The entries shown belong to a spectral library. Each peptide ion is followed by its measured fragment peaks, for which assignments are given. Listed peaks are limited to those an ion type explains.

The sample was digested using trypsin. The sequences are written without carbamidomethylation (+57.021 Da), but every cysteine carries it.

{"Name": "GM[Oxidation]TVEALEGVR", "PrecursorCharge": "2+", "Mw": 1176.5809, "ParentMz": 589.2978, "x": [141.066, 158.092, 173.129, 175.119, 183.113, 201.123, 205.064, 215.139, 229.118, 242.113, 243.133, 288.101, 306.112, 312.155, 314.182, 330.166, 331.208, 387.170, 460.250, 557.300, 573.335, 644.371, 755.403, 773.414, 872.481, 955.517, 973.530], "intensity": [29, 26, 93, 201, 96, 87, 296, 38, 22, 90, 21, 286, 212, 79, 22, 66, 278, 37, 192, 42, 190, 454, 81, 999, 344, 64, 614], "ion": ["b2-CH4SO", "y1-NH3", "int. TV-CO", "y1", "int. TV-H2O", "int. TV", "b2", "int. LE-CO", "int. VE", "b3-CH4SO", "int. LE", "b3-H2O", "b3", "int. TVE-H2O", "y3-NH3", "int. TVE", "y3", "b4-H2O", "y4", "prec-CH4SO²⁺", "y5", "y6", "y7-H2O", "y7", "y8", "y9-H2O", "y9"]}
Confidence in the match: firm, 99%

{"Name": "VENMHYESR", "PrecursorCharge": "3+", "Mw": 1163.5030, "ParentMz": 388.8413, "x": [102.055, 104.053, 110.072, 136.076, 158.092, 175.119, 201.123, 226.082, 229.118, 244.093, 245.124, 262.151, 269.107, 301.128, 346.161, 373.182, 391.193, 411.682, 468.704, 524.219, 533.222, 554.257, 691.315, 822.356], "intensity": [132, 97, 537, 135, 91, 350, 394, 198, 73, 244, 79, 583, 119, 76, 600, 65, 286, 162, 120, 301, 82, 999, 624, 163], "ion": ["imm. E", "imm. M", "imm. H", "imm. Y", "y1-NH3", "y1", "a2", "int. EN-H2O", "b2", "int. EN", "y2-NH3", "y2", "int. MH", "int. HY", "y5²⁺", "y3-H2O", "y3", "y6²⁺", "y7²⁺", "y8-H2O²⁺", "y8²⁺", "y4", "y5", "y6"]}
Confidence in the match: firm, 99%

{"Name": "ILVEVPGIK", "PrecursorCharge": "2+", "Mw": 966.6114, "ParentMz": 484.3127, "x": [129.102, 147.112, 155.081, 185.165, 199.180, 201.123, 213.159, 227.175, 229.118, 260.196, 268.164, 317.218, 326.242, 328.185, 342.201, 367.232, 371.227, 396.259, 414.270, 513.338, 624.367, 642.381, 723.435, 741.448, 854.532], "intensity": [14, 35, 83, 73, 666, 32, 38, 298, 106, 45, 105, 37, 11, 28, 60, 37, 10, 41, 999, 229, 36, 240, 10, 530, 175], "ion": ["y1-H2O", "y1", "int. PG", "int. LV-CO", "a2", "int. VE-CO", "int. LV", "b2", "int. VE", "y2", "int. PGI", "y3", "b3", "int. VEV", "int. LVE", "int. VPGI", "y7²⁺", "y4-H2O", "y4", "y5", "y6-H2O", "y6", "y7-H2O", "y7", "y8"]}
Confidence in the match: firm, 99%

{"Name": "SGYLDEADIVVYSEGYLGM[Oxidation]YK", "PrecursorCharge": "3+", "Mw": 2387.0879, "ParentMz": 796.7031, "x": [102.055, 129.102, 130.086, 136.075, 147.112, 308.123, 310.175, 450.233, 514.231, 536.232, 627.314, 783.404, 790.376, 847.397, 851.338, 912.438, 964.421, 976.442, 999.472, 1162.549, 1226.535], "intensity": [63, 252, 88, 999, 135, 143, 80, 105, 241, 53, 109, 137, 87, 203, 157, 61, 121, 88, 107, 110, 94], "ion": ["imm. E", "y1-H2O", "y1-NH3", "imm. Y", "y1", "b3", "y2", "y4-CH4SO", "y4", "b5", "y5", "y7-CH4SO", "y6", "y7", "b8", "y8-CH4SO", "b9", "y8", "y9-CH4SO", "b11", "y10"]}
Confidence in the match: firm, 99%